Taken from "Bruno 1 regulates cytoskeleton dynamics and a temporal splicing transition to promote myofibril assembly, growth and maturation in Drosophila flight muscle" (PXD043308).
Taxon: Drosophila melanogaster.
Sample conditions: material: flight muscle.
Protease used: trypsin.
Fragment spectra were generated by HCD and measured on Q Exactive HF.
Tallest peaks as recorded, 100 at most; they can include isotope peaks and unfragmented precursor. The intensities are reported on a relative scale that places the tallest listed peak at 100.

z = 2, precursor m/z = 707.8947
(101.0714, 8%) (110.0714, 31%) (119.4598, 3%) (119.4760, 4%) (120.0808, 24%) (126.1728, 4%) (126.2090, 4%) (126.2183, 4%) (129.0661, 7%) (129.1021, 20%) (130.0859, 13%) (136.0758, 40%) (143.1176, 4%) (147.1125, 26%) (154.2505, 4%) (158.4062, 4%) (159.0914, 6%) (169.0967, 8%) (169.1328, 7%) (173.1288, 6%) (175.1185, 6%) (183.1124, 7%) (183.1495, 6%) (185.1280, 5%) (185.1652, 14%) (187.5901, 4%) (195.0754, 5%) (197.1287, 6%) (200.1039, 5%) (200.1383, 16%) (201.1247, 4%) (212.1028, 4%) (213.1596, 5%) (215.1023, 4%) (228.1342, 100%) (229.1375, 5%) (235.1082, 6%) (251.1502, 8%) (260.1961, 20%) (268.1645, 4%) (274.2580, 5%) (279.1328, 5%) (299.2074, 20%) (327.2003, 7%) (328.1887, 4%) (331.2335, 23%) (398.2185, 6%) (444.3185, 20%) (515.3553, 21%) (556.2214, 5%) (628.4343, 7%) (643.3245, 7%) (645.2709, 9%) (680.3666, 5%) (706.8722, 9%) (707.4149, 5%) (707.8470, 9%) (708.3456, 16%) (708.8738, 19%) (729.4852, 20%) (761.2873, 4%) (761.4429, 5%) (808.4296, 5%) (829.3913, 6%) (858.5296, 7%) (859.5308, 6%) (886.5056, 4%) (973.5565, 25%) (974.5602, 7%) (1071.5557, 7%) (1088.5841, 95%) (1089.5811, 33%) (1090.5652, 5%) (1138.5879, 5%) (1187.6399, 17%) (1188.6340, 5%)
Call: GGLVDDETLALALK
Chance of being right: 99%
Competing matches: none found
Modified residues: none
Formula: C62H107N15O22
Theoretical neutral mass: 1413.7715 Da
Precursor mass error: +2.4 ppm
Precursor neutral mass: 1413.775 Da
Fragment annotation: 228.1342 (b3), 1088.5841 (y10), 1089.5811 (y10 M+1), 147.1125 (y1), 973.5565 (y9), 331.2335 (y3), 515.3553 (y5), 729.4852 (y7), 444.3185 (y4), 129.1021 (y1-18), 299.2074 (a4), 260.1961 (y2), 1187.6399 (y11), 200.1383 (a3), 185.1652 (int LV-28), 130.0859 (y1-17), 974.5602 (y9 M+1), 1071.5557 (y10-17), 858.5296 (y8), 327.2003 (b4), 628.4343 (y6), 859.5308 (y8 M+1), 1188.6340 (y11 M+1), 213.1596 (int LV), 185.1280 (int LA), 229.1375 (b3 M+1), 328.1887 (int LVD), 215.1023 (int VD)